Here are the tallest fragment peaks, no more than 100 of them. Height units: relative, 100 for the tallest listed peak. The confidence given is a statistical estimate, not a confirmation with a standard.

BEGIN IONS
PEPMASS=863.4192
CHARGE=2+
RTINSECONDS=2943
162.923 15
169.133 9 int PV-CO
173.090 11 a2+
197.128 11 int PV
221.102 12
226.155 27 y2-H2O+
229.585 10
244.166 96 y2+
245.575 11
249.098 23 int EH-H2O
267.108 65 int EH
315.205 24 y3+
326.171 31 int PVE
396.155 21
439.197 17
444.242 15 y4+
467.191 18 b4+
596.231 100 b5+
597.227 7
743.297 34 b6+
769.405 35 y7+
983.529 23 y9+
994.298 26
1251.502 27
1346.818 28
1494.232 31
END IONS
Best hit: AEEHEFLTPVEEAPK (near certain)
PTMs: none | Chemical formula: C77H116N18O27 | Calculated mass: 1724.8257 Da | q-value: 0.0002 | Residues whose order the peaks leave open: A1-H4, L7-T8, P9-E11, P14-K15

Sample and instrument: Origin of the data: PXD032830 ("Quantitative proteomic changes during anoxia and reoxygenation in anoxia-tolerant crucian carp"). Tissue lysis, acetone precipitation, reduction and alkylation, trypsin digestion, ZipTip C18 cleanup; nano-LC on a 50 cm PepMap C18 column with a Q Exactive, data-dependent top-10 HCD, label-free quantification. Experimental condition: organism: Carassius carassius. Digestion: trypsin. The mass spectrometer was Q Exactive.